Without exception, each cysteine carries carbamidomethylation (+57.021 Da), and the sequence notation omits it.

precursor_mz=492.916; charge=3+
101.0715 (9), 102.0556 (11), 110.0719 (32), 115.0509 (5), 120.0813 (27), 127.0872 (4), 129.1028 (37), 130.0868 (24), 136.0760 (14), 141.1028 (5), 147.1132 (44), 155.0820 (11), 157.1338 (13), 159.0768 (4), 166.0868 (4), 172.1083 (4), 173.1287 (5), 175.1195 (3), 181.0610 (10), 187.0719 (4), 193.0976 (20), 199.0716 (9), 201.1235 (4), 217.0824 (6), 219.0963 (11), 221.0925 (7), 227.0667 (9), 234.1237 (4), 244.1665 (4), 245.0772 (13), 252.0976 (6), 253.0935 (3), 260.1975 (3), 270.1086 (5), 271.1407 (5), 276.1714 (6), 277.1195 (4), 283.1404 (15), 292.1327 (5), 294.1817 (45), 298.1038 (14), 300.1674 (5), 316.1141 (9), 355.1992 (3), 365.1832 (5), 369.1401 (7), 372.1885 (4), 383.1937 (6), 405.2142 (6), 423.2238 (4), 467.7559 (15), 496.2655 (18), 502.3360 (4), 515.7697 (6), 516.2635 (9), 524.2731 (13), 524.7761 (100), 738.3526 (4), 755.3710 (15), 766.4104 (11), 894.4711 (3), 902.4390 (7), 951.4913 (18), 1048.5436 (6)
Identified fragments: [(147.1132, "y1 +K"), (294.1817, "y2 +F"), (423.2238, "y3 +E"), (524.2731, "y4 +T"), (766.4104, "y5 +K(+114.04)"), (894.4711, "y6 +Q"), (951.4913, "y7 +G"), (1048.5436, "y8 +P"), (524.7761, "y8^2"), (245.0772, "b2 +ED"), (316.1141, "b3 +A"), (129.1028, "y1-H2O"), (130.0868, "y1-NH3"), (276.1714, "y2-H2O"), (405.2142, "y3-H2O"), (515.7697, "y8-H2O^2"), (516.2635, "y8-NH3^2"), (227.0667, "b2-H2O"), (298.1038, "b3-H2O"), (102.0556, "a1"), (217.0824, "a2"), (127.0872, "internal-PG-CO"), (155.0820, "internal-PG"), (159.0768, "internal-DA-CO"), (187.0719, "internal-DA"), (277.1195, "internal-EF"), (283.1404, "internal-PGQ"), (755.3710, "internal-PGQK(+114.04)TE"), (101.0715, "Imm-Q"), (120.0813, "Imm-F")]
Peptide call: EDALPGQK(+114.04)TEFK
Chance of being right: 0.99
Chemical formula: C64H101N17O23
Share of listed intensity explained: 65%
Bond coverage: 10 of 11
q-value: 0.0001
Protein: Basigin (BSG, P35613)
Location: 180-191
Organism: Homo sapiens
Observed mass: 1475.726 Da

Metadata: The origin of the sample is Homo sapiens. Conditions of this sample: strain: U2OS; material: cells; treatment: MG132 (proteasome inhibitor); dose: 10 µM; time: 4 h; medium: DMEM with 10% fetal bovine serum; extract: diGly (K-ε-GG) antibody enrichment; fraction: pool P1. enzyme=trypsin. These are HCD spectra acquired on Q Exactive.